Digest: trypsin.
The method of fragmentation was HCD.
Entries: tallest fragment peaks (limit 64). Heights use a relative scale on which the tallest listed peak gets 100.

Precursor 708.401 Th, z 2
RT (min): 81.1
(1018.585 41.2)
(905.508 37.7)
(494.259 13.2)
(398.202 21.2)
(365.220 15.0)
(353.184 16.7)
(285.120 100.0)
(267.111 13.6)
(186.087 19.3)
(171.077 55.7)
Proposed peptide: [Formyl]-AANIIGIQIEFAK
Assignment confidence: 85%
Mods: formylation on the N-terminus
Formula: C65H106N16O19
Intensity explained: 95%
Observed mass: 1414.787 Da
Residues the ladder does not order: A1-A2, G6-I9, F11-K13
Peak assignments:
285.120 → b3+
171.077 → b2+
1018.585 → y9+
905.508 → y8+
398.202 → b4+
186.087 → internal AN
365.220 → y3+
267.111 → b3-H2O+
494.259 → y4+